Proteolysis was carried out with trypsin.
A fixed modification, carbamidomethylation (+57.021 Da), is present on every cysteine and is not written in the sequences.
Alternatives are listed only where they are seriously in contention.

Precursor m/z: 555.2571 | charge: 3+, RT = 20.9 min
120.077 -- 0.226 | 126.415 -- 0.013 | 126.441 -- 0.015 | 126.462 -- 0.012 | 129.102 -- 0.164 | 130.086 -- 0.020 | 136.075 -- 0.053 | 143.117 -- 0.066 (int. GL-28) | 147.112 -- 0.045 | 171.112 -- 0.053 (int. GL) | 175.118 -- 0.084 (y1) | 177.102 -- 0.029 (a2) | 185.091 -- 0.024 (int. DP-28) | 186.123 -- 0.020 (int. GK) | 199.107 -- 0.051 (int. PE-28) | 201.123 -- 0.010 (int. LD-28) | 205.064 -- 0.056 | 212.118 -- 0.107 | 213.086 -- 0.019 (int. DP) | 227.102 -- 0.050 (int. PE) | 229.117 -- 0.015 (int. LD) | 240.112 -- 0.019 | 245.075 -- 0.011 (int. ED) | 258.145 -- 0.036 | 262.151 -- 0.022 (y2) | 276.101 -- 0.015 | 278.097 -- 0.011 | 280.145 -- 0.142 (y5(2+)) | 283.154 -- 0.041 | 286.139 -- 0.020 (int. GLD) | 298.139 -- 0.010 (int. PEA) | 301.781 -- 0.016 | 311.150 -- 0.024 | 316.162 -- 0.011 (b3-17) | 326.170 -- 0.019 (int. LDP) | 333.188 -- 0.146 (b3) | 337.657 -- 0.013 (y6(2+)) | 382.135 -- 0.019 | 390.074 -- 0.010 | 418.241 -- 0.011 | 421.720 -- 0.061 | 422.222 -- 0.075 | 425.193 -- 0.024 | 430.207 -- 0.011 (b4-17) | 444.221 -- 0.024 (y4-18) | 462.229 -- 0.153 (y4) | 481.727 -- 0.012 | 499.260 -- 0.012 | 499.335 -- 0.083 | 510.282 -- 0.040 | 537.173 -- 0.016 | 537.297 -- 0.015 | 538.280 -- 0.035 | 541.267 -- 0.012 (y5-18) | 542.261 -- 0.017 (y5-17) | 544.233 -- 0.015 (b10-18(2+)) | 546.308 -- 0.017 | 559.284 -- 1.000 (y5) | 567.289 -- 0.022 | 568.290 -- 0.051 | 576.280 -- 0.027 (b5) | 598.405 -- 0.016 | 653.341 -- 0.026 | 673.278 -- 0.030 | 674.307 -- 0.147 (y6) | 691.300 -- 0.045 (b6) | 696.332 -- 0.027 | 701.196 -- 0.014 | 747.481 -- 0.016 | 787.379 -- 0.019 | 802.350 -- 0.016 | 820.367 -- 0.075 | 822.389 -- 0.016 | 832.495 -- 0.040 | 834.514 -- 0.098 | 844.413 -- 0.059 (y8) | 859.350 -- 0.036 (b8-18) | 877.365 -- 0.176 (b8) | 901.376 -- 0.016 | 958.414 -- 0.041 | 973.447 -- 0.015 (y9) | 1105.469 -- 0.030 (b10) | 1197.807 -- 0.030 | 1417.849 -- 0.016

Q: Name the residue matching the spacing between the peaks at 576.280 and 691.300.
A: The gap is 115.020, which matches aspartate (D), residue mass 115.027.

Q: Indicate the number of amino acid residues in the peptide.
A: The peptide has 15 residues.

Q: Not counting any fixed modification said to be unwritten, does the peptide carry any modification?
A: The answer is no.

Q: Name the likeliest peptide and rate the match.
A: FGKNEDEGLDPEASR
Reliability: almost certain, 99%